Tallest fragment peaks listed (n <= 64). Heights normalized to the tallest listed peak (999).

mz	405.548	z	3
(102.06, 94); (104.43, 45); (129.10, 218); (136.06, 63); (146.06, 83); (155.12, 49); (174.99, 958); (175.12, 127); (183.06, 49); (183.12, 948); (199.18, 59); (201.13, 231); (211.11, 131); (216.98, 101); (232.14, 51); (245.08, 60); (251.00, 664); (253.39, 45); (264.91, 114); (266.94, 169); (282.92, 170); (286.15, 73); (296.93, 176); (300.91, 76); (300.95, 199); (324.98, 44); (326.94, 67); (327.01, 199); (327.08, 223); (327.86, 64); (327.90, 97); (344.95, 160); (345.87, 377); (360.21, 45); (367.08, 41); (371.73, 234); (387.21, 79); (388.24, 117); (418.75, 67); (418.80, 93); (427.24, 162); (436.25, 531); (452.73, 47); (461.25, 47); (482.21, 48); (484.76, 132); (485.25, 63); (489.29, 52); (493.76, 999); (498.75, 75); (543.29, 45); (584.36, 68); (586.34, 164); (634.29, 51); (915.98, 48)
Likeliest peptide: EVDERPTGVGR
Match probability: 99%
PTMs: none
Chemical formula: C49H83N17O19
Calculated monoisotopic mass: 1213.6051 Da
Share of listed intensity explained: 33%
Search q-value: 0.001
Precursor neutral mass: 1213.622 Da
Residues the ladder does not order: G8-V9
Labelled peaks:
102.06  a1
175.12  y1
201.13  a2
211.11  b2-H2O
232.14  y2
371.73  y7++
388.24  y4
427.24  y8-H2O++
436.25  y8++
484.76  y9-H2O++
485.25  y9-NH3++
489.29  y5
493.76  y9++
543.29  y10++
586.34  y6

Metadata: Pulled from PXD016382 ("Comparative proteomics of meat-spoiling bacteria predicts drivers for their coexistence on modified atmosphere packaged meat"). Sample details: material: bacterial cells; medium: meat simulation medium; time: exponential growth phase. The sample was digested using trypsin. The fragmentation method was HCD, and the measurements were made on Q Exactive HF-X.